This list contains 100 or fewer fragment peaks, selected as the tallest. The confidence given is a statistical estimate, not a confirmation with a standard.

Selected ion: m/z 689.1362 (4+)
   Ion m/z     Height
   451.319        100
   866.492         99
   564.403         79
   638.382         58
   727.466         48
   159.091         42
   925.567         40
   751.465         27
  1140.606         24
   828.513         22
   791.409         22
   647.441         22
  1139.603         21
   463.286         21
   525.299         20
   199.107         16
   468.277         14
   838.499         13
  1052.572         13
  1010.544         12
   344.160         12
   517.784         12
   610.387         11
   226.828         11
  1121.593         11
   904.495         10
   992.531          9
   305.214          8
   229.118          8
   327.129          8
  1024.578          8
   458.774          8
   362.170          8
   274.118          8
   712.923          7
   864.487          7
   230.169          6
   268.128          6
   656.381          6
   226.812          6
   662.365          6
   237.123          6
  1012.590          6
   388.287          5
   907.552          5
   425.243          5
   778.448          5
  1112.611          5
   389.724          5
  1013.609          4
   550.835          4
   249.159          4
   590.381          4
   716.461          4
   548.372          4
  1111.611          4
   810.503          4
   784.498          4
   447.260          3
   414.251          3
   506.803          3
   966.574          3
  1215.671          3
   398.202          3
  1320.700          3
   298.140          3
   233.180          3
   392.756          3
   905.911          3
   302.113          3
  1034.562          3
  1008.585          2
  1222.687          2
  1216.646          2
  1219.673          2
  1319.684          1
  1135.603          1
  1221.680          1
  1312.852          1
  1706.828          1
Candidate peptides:
* [+304.2071]-DLEEIPDNVIADLDIHPVK[+304.2071]: near certain, 99%
Modifications: a TMTpro tag on the N-terminus and a TMTpro tag on K19; Precursor mass error: +0.5 ppm; Intensity explained: 19%; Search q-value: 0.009; Measured neutral mass: 2752.516 Da; Residues whose order the peaks leave open: D1-E3, P6-V9, D12-L13, D14-I15, P17-V18
What each peak is:
y1+ 451.319
y3+ 647.441
y4+ 784.498
y4++ 392.756
y6++ 506.803
y8+++ 414.251
y9++ 656.381
y10++ 712.923
b3+ 662.365
b4+ 791.409
b5+ 904.495
intact tag 305.214

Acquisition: The enzyme used for digestion was trypsin. The instrument used was Orbitrap Fusion Lumos.